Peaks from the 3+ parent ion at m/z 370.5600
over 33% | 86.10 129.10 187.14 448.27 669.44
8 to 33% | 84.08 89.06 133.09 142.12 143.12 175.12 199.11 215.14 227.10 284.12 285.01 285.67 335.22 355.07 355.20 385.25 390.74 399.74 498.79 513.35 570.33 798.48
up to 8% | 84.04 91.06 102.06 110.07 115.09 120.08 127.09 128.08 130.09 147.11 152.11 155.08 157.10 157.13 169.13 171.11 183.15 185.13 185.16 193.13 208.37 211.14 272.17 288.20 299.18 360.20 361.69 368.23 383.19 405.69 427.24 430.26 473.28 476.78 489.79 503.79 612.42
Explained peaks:
86.10  imm. L/I
448.27  y8++
129.10  internal-GV-CO
669.44  y6
187.14  a2
385.25  y3
798.48  y7
199.11  internal-TP
498.79  y9++
175.12  y1
513.35  y4
84.08  imm. K-NH3
215.14  b2
399.74  y7++
227.10  internal-PE
335.22  y6++
390.74  y7-H2O++
284.12  internal-PEG
383.19  internal-PEGV
171.11  internal-TP-CO
299.18  y8+++
183.15  internal-PI-CO
84.04  imm. E-H2O
612.42  y5
193.13  y3++
489.79  y9-H2O++
288.20  y2
102.06  imm. E
157.10  internal-GV
368.23  y3-NH3
211.14  internal-PI
Candidate sequences: {"ITPEGVKPIR": "99%"}
Precursor mass error: -2.0 ppm
Explained intensity: 73%
Bonds covered: 9 of 9
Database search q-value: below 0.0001
Protein: Uncharacterized protein (RAM_01190, A0A9R0NQF1)
Protein's organism: Amycolatopsis mediterranei

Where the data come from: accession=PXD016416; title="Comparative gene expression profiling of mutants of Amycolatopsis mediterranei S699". Sample from Amycolatopsis mediterranei S699. Experimental condition: material: cells. Enzyme: trypsin. Spectra were acquired on Q Exactive.